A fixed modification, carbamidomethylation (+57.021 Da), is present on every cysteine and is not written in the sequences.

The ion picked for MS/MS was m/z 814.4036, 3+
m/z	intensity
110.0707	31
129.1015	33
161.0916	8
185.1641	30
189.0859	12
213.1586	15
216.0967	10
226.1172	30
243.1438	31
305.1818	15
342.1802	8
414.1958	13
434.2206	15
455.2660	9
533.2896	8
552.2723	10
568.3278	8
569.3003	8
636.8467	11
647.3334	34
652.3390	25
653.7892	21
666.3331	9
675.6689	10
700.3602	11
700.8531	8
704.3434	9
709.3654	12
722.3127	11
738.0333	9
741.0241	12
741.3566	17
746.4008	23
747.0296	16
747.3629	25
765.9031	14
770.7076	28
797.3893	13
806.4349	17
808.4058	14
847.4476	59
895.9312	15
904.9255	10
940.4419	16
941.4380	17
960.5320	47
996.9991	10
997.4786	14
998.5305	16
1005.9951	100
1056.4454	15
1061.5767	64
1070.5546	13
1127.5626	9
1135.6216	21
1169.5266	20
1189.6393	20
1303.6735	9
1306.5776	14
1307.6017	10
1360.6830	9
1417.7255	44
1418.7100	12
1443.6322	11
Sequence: TSNKPLMIIHHLDECPHSQAL (0.90)
Molecular formula: C105H169N31O32S2
Calculated monoisotopic mass: 2440.1991 Da
Bonds covered: 7 of 20
Source protein: Anterior gradient protein 2 homolog (AGR2, O95994)
Measured neutral mass: 2440.189 Da
Peak assignments: 1005.9951 [y17^2], 110.0707 [imm H], 652.3390 [y6], 653.7892 [y11^2], 1135.6216 [b10], 1169.5266 [y10], 1056.4454 [y9], 808.4058 [precursor-H2O^3], 1306.5776 [y11], 997.4786 [y17-NH3^2], 414.1958 [b4-NH3], 189.0859 [b2], 636.8467 [b11^2], 722.3127 [y12^2], 1443.6322 [y12], 996.9991 [y17-H2O^2], 455.2660 [PLMI internal], 342.1802 [PLM internal], 161.0916 [a2], 568.3278 [b10^2]

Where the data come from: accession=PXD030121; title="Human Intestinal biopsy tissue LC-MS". Material from Homo sapiens was analysed. Conditions of this sample: material: colon biopsy tissue; clinical group: severe ulcerative colitis; treatment: none (no infliximab history). Proteins were subjected to digestion with trypsin. How were the spectra acquired? On Orbitrap Exploris 480, using HCD.